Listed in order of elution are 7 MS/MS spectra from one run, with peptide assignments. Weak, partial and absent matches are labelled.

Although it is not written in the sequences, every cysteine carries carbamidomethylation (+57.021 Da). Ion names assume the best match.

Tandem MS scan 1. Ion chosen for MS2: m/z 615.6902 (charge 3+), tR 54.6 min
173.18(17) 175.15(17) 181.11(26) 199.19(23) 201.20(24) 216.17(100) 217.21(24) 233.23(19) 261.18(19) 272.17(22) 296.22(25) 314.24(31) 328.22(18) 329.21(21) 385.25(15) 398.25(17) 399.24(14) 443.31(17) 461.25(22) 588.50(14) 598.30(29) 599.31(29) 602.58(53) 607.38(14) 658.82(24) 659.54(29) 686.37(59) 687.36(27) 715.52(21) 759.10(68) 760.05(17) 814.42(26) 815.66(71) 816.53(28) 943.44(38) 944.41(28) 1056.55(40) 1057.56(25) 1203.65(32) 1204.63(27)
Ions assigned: b2 (216.17); y15++ (815.66); y14++ (759.10); y7 (686.37); y11++ (602.58); y10 (1056.55); y9 (943.44); y11 (1203.65); y9 iso1 (944.41); y7 iso1 (687.36); y11 iso1 (1204.63); y8 (814.42); y10 iso1 (1057.56); y12++ (658.82); y5 (461.25); y8+++ (272.17); y13++ (715.52); b3 or y3-H2O (329.21); b4-H2O (398.25)
Rank 1: SQLSILFIEKPQGGTVK (almost certain, 99%)
PTMs: none
Protein: Myosin-binding protein C, slow-type (MYBPC1, Q00872)
Position in protein: 54-70
Observed mass: 1844.049 Da
Cleavage: one end was not made by the enzyme
Residues whose order the peaks leave open: S1-Q2, P11-Q12, G13-K17

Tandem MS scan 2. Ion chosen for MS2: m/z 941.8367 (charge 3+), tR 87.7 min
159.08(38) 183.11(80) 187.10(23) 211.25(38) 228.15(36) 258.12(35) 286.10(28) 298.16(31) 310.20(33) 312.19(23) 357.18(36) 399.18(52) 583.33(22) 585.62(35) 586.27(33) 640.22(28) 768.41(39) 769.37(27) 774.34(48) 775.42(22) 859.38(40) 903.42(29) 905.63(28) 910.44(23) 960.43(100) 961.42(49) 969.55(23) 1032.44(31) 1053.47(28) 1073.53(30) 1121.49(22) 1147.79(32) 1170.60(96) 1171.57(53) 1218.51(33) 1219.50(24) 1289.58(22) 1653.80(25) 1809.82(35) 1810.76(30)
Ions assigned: y8 (960.43); y10 (1170.60); y10 iso1 (1171.57); b4-H2O (399.18); y8 iso1 (961.42); y7 (859.38); imm W (159.08); y17 (1809.82); y10++ (586.27); y2 (310.20); y21++ (1147.79); b3-H2O (298.16); y17 iso1 (1810.76); y9 (1073.53); y17++ (905.63); b16 (1653.80); y18++ (969.55); b6-H2O (583.33)
Rank 1: TTITIAWVKPLFD[-18.0106]GGAPITGYTVEYK (less likely, 30%)
Observed mass: 2822.488 Da

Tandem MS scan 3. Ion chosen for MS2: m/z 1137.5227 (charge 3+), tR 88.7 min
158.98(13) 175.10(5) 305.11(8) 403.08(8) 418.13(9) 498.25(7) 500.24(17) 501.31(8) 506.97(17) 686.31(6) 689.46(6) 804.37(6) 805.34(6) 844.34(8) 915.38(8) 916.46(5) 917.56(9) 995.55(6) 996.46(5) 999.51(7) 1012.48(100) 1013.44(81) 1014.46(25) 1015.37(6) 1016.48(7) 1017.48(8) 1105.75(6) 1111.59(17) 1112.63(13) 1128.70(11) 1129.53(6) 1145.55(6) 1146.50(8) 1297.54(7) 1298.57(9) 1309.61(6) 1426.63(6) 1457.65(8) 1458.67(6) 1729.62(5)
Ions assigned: y9 (1012.48); y9 iso1 (1013.44); y4 (500.24); y10 (1111.59); y9++ (506.97); imm W (158.98); y10 iso1 (1112.63); b10 (917.56); y4 iso1 (501.31); y3 (403.08); y7 (844.34); y8 (915.38); b11 (1016.48); y11 (1297.54); y9-NH3 (995.55); b12 (1145.55); y12 (1426.63); b9 (804.37); y8 iso1 (916.46); y1 (175.10)
Rank 1: IGAGGIDGYLVEYCLEGSEEWVPANTEPVER isolated at M+1 (less likely, 20%); IGAGGIDGYLVEYCLEGSEEWVPAN[+0.9840]TEPVER (less likely, 15%)
A deamidated peptide is hard to tell from a heavier isotope of the unmodified one.
Observed mass: 3409.546 Da (M+1 peak)

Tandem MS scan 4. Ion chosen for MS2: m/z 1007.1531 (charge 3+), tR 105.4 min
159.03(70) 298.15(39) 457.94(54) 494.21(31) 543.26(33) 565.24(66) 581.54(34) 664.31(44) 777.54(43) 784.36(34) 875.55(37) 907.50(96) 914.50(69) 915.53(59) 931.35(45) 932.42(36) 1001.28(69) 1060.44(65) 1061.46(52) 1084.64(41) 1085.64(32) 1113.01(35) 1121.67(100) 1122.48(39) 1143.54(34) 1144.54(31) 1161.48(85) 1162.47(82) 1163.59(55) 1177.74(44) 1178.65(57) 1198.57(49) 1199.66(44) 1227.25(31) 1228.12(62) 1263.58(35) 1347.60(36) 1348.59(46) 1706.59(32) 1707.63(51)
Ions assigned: imm W (159.03); y8 (914.50); precursor-H2O+++ (1001.28); y5 (565.24); b20++ (1228.12); b19++ (1178.65); y8++ (457.94); y11 (1198.57); y6 (664.31); y11 iso1 (1199.66); y7 (777.54); y10 (1084.64); b21++ (1263.58); b18-H2O++ (1113.01); y10 iso1 (1085.64); y4 (494.21)
Rank 1: LR[+14.0157]PEEM[+15.9949]FETWEDDLNGIHIVAFAEK (less likely, 15%); LRPEE[+14.0157]M[+15.9949]FETWEDDLNGIHIVAFAEK (less likely, 5%); LRPE[+14.0157]EM[+15.9949]FETWEDDLNGIHIVAFAEK (less likely, 5%); LRPEEM[+15.9949]FE[+14.0157]TWEDDLNGIHIVAFAEK (less likely, 5%)
The doubt is over which residue is modified.
Observed mass: 3018.437 Da

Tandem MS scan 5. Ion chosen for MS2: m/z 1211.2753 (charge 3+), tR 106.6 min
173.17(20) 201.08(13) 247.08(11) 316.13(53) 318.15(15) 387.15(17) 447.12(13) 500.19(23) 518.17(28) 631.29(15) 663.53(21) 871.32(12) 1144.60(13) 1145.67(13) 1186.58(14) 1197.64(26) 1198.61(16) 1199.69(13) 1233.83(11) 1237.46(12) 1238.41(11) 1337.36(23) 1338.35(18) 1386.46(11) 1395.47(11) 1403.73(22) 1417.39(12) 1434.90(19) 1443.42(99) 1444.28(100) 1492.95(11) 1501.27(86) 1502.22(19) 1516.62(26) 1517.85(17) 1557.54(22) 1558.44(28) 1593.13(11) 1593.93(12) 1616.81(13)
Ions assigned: y26++ (1443.42); b3 (316.13); b5 (518.17); b5-H2O (500.19); y24++ (1337.36); y13 (1403.73); y28++ (1557.54); a2 or y3++ (173.17); b6 (631.29); b22++ or y21++ (1186.58); b2 (201.08); b4 (447.12); y10 (1144.60); y22++ (1237.46); y29++ or b29++ (1593.13)
Rank 1: SLDMAIDPDSLTYTVQHQVLGSDQWTALVTGLR isolated at M+1 (more likely than not, 75%)
Observed mass: 3630.804 Da (M+1 peak)

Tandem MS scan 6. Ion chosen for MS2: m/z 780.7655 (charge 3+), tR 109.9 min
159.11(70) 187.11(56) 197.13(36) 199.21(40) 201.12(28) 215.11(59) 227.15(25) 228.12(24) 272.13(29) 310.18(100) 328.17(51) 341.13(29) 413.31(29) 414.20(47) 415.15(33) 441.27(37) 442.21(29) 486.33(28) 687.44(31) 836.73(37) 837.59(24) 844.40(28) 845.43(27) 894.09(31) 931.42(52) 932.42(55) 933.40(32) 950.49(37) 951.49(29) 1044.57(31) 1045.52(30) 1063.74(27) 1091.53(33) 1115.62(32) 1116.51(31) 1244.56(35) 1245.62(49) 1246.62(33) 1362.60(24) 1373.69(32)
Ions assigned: b3-H2O (310.18); imm W (159.11); b2 (215.11); a2 (187.11); y9 (931.42); b3 (328.17); y17++ (950.49); y15++ (836.73); b4 (441.27); b2-H2O (197.13); y12 (1244.56); y3 (415.15); y13 (1373.69); y11 (1115.62); y13++ (687.44); y16++ (894.09); y10 (1044.57); a4 (413.31); y8 (844.40); y4 (486.33); y19++ (1063.74)
Rank 1: ITLIINWLQ[+0.9840]EALSSASLAHMK (about even, 60%); ITLIINWLQEALSSASLAHMK isolated at M+1 (less likely, 10%)
Observed mass: 2339.275 Da

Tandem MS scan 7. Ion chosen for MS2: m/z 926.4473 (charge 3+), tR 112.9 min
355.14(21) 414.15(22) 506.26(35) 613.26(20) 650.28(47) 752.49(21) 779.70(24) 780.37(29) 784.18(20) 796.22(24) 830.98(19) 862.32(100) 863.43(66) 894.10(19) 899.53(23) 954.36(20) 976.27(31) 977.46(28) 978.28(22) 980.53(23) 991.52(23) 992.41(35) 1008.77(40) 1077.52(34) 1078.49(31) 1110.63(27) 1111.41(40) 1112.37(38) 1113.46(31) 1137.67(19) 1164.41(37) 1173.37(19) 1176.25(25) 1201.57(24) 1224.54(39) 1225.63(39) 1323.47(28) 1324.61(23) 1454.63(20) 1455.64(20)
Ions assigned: y8 (862.32); y8 iso1 (863.43); y6 (650.28); b9 (1111.41); b10 (1224.54); y4 (506.26); y10 (1077.52); y9 (976.27); y12 (1323.47); b21-H2O++ or y11 (1176.25); y12 iso1 (1324.61); b6 (752.49); b10++ (613.26); b12 (1454.63); b12 iso1 (1455.64)
Rank 1: [+27.9949]-YFKPGMPFDLMVFVTNPDGSPAYR (about even, 40%)
Observed mass: 2776.320 Da

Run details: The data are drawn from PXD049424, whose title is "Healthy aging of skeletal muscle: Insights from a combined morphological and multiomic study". Taxon: Homo sapiens. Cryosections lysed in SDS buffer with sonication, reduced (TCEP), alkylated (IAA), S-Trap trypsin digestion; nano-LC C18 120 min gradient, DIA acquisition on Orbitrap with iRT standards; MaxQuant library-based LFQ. Experimental condition: material: skeletal muscle biopsy; clinical group: healthy (no neuromuscular disorder); extract: whole tissue protein lysate, tryptic digest. The protease used was trypsin. Spectra were acquired by HCD fragmentation; the instrument was Orbitrap Fusion Lumos. Fragment m/z values are accurate only to about 0.5.